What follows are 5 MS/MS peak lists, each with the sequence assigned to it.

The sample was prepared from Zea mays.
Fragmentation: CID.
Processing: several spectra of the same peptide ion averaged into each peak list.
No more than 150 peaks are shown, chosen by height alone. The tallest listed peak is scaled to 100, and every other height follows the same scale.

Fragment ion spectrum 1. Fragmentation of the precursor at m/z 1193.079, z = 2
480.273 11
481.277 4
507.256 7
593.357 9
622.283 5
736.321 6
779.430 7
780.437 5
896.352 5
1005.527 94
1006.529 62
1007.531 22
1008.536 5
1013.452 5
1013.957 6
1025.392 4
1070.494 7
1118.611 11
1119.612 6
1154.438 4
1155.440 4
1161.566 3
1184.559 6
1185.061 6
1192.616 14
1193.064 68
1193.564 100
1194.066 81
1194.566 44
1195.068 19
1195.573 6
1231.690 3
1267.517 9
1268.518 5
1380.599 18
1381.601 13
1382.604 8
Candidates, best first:
- VFIM(ox)DNC(cam)EELIPEWLSFVK (confidence 99%)
Matched intensity: 93% | Backbone bonds with an ion: 12 of 18
Peak identities:
y4: 480.273
y5: 593.357
y6: 779.430
y8: 1005.527
y9: 1118.611
y10: 1231.690
y16 2+: 1013.452
b4: 507.256
b5: 622.283
b6: 736.321
b7: 896.352
b8: 1025.392
b9: 1154.438
b10: 1267.517
b11: 1380.599
p-NH3 2+: 1184.559
p 2+: 1193.064
y4 13C: 481.277
y6 13C: 780.437
y8 13C: 1006.529
y8 13C2: 1007.531
y8 13C3: 1008.536
y16 2+ 13C: 1013.957
y9 13C: 1119.612
b9 13C: 1155.440
p-NH3 2+ 13C: 1185.061
p 2+ 13C: 1193.564
p 2+ 13C2: 1194.066
p 2+ 13C3: 1194.566
b10 13C: 1268.518
b11 13C: 1381.601
b11 13C2: 1382.604

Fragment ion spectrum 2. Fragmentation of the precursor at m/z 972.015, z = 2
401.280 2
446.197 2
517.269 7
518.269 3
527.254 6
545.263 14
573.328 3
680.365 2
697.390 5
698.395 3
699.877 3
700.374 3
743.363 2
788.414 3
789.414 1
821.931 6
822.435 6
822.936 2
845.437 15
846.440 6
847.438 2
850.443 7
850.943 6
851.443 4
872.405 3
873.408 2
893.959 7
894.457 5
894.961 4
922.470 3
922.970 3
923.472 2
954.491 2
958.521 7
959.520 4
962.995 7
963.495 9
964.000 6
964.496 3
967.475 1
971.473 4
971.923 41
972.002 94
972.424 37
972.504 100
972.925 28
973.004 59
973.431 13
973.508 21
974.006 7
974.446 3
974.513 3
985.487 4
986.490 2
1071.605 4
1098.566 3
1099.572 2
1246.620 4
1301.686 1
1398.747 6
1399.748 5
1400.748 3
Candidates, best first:
- VGSGPFPTELLGNTGDLLR (confidence 99%)
Matched intensity: 75% | Backbone bonds with an ion: 13 of 18
Peak identities:
y3: 401.280
y5: 573.328
y7: 788.414
y8: 845.437
y9: 958.521
y10: 1071.605
y12: 1301.686
y13: 1398.747
y13 2+: 699.877
y15 2+: 821.931
y16 2+: 850.443
y17 2+: 893.959
y18 2+: 922.470
b6: 545.263
b8: 743.363
b9: 872.405
b10: 985.487
b11: 1098.566
b6-H2O: 527.254
b10-H2O: 967.475
a6: 517.269
p-H2O 2+: 962.995
p 2+: 972.002
a6 13C: 518.269
y13 2+ 13C: 700.374
y7 13C: 789.414
y15 2+ 13C: 822.435
y15 2+ 13C2: 822.936
y8 13C: 846.440
y8 13C2: 847.438
y16 2+ 13C: 850.943
y16 2+ 13C2: 851.443
b9 13C: 873.408
y17 2+ 13C: 894.457
y17 2+ 13C2: 894.961
y18 2+ 13C: 922.970
y18 2+ 13C2: 923.472
y9 13C: 959.520
p-H2O 2+ 13C: 963.495
p-H2O 2+ 13C2: 964.000
p-H2O 2+ 13C3: 964.496
p 2+ 13C: 972.504
p 2+ 13C2: 973.004
p 2+ 13C3: 973.508
b10 13C: 986.490
b11 13C: 1099.572
y13 13C: 1399.748
y13 13C2: 1400.748

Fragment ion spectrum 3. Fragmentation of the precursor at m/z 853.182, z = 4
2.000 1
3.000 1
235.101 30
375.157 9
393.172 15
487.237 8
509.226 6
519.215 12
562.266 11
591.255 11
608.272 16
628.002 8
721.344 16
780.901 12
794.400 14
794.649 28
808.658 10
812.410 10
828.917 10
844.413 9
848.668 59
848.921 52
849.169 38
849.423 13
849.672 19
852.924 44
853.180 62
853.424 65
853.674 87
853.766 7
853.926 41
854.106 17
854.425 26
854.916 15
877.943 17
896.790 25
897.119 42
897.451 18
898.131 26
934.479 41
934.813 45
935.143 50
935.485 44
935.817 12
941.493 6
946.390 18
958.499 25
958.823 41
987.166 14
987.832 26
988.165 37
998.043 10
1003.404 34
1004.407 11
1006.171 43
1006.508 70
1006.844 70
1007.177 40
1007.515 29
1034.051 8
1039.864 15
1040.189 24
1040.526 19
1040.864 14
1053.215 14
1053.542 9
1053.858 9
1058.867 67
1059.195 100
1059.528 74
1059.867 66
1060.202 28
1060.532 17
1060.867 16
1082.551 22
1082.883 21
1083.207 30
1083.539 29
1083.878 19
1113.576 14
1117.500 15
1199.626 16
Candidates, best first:
- YAGTGSAIEYAVC(cam)ALKVQ(deam)VIVVIGHSC(cam)C(cam)GGIR (confidence 90%)
Matched intensity: 37% | Backbone bonds with an ion: 12 of 31
Peak identities:
y5: 562.266
y8: 946.390
y9: 1003.404
y19 2+: 1034.051
y26 3+: 958.499
y30 4+: 794.649
y31 4+: 812.410
b2: 235.101
b4: 393.172
b7: 608.272
b8: 721.344
b17 2+: 877.943
b26 3+: 896.790
b4-H2O: 375.157
b6-H2O: 519.215
p-H2O 4+: 848.668
p-NH3 4+: 848.921
p 4+: 853.180
p-NH3 4+ 13C: 849.169
p-NH3 4+ 13C2: 849.423
p-NH3 4+ 13C3: 849.672
p 4+ 13C: 853.424
p 4+ 13C2: 853.674
p 4+ 13C3: 853.926
b26 3+ 13C: 897.119
b26 3+ 13C2: 897.451
y26 3+ 13C: 958.823
y9 13C: 1004.407

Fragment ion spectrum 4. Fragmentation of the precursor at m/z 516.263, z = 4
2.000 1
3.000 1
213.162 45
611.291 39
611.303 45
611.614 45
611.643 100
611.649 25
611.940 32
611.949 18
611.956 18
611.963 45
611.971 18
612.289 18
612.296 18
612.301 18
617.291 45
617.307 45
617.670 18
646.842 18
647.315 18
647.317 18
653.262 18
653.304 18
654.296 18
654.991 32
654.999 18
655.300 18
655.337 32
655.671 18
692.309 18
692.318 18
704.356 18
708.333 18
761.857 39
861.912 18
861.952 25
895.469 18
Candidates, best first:
- VLQAQDDLVNKMKDDAMK (confidence 90%)
Matched intensity: 23% | Backbone bonds with an ion: 5 of 17
Peak identities:
y11 2+: 646.842
y12 2+: 704.356
y13 2+: 761.857
y16 3+: 617.291
y17 3+: 654.991
b2: 213.162
b6: 655.337

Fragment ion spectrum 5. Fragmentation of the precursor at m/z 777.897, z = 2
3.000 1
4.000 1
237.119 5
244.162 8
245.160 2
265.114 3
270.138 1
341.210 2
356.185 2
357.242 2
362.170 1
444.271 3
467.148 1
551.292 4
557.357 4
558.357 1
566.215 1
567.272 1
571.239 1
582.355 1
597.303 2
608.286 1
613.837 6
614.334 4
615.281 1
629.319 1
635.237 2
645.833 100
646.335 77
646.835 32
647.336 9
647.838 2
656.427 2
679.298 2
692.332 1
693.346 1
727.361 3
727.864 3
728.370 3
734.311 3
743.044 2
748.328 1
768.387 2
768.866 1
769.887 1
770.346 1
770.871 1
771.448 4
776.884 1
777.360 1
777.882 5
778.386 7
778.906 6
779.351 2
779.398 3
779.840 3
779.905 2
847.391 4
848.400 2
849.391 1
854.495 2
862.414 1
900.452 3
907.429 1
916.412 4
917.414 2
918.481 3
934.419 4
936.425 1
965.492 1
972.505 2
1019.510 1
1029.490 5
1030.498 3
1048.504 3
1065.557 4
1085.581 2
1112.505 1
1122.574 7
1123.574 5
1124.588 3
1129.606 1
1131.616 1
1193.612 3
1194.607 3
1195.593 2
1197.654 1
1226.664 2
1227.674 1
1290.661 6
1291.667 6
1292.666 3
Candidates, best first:
- TYPAGFM(ox)DVISIPK (confidence 99%)
Matched intensity: 79% | Backbone bonds with an ion: 12 of 13
Peak identities:
y2: 244.162
y3: 357.242
y4: 444.271
y5: 557.357
y6: 656.427
y7: 771.448
y8: 918.481
y9: 1065.557
y10: 1122.574
y11: 1193.612
y11 2+: 597.303
y12: 1290.661
y12 2+: 645.833
y13 2+: 727.361
b2: 265.114
b3: 362.170
y8-CH4SO: 854.495
y9-NH3: 1048.504
y11-CH4SO: 1129.606
y12-CH4SO: 1226.664
y12-CH4SO 2+: 613.837
b9-CH4SO: 934.419
a2: 237.119
p-H2O 2+: 768.866
p 2+: 777.882
internal GFM(ox)D: 467.148
internal PAGFM(ox)D: 635.237
y5 13C: 558.357
y12-CH4SO 2+ 13C: 614.334
y12 2+ 13C: 646.335
y12 2+ 13C2: 646.835
y12 2+ 13C3: 647.336
y13 2+ 13C: 727.864
y13 2+ 13C2: 728.370
p 2+ 13C: 778.386
y10 13C: 1123.574
y10 13C2: 1124.588
y11 13C: 1194.607
y11 13C2: 1195.593
y12-CH4SO 13C: 1227.674
y12 13C: 1291.667
y12 13C2: 1292.666